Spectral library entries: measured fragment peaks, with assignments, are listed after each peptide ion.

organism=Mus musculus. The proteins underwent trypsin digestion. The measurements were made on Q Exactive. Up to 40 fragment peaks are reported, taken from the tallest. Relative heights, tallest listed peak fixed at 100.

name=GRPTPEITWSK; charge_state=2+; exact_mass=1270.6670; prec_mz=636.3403
mz:130.066 int:25
mz:130.087 int:20 [y1-NH3]
mz:147.113 int:32 [y1]
mz:159.092 int:91 [imm(W)]
mz:197.103 int:42 [b2-NH3]
mz:199.108 int:9 [int PT]
mz:214.130 int:28 [b2]
mz:216.134 int:23 [y2-H2O]
mz:227.103 int:8 [int PE]
mz:234.145 int:100 [y2]
mz:256.092 int:7
mz:288.133 int:7 [int TW]
mz:333.792 int:7
mz:340.186 int:7 [int PEI]
mz:412.232 int:8 [b4]
mz:420.225 int:22 [y3]
mz:426.731 int:7 [b8^2+]
mz:521.273 int:22 [y4]
mz:610.332 int:20 [a6]
mz:627.335 int:12 [p-H2O^2+]
mz:638.327 int:90 [b6]
mz:723.415 int:12 [a7]
mz:751.410 int:38 [b7]
mz:808.431 int:30
mz:824.467 int:35 [a8]
mz:834.448 int:49 [b8-H2O]
mz:852.456 int:99 [b8]
mz:860.453 int:26 [y7]
mz:869.380 int:8
mz:926.403 int:9
mz:966.516 int:12
mz:978.501 int:9
mz:994.517 int:14
mz:1010.543 int:59 [a9]
mz:1038.534 int:50 [b9]
mz:1058.554 int:36 [y9]
mz:1097.569 int:21 [a10]
mz:1107.555 int:8 [b10-H2O]
mz:1125.568 int:21 [b10]
mz:1126.569 int:22 [b10 13C]
ID confidence: 0.99